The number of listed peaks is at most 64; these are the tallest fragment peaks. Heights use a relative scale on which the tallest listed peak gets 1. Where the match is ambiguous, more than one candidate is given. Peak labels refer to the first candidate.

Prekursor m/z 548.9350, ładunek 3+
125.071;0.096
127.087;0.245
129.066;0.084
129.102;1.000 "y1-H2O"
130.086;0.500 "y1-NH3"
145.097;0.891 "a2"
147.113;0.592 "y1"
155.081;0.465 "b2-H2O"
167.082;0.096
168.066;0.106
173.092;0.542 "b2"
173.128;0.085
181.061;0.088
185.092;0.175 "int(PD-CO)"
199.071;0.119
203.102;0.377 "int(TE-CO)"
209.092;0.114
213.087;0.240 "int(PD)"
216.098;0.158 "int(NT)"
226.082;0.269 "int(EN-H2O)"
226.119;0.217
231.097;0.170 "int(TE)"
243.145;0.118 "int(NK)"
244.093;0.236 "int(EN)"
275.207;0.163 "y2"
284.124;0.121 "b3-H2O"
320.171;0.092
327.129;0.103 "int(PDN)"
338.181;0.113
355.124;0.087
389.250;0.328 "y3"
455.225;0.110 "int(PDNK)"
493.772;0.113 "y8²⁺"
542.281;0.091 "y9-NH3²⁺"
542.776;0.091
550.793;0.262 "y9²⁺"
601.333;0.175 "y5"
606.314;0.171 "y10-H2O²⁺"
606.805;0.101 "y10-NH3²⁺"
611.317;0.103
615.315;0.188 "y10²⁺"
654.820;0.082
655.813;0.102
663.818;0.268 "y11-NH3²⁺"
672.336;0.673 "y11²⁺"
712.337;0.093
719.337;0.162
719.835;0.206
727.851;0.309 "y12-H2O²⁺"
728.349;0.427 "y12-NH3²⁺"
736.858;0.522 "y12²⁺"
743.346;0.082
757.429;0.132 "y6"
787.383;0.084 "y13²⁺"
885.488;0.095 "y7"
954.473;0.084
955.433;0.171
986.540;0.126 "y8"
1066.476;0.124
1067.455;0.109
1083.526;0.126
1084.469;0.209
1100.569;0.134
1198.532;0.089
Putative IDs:
1) ATENENTQRPDNKK (99%)
Chemical formula: C65H109N23O27
Precursor error: -1.9 ppm
Backbone bonds with an ion: 12 of 13
Protein's organism: Saccharomyces cerevisiae
Precursor neutral mass: 1643.783 Da
Order taken from the database: P10-D11

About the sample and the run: Sample from Saccharomyces cerevisiae. Recorded for this sample: material: purified Dot1p protein (gel band). The digestion used trypsin. Analysis was carried out on Q Exactive HF.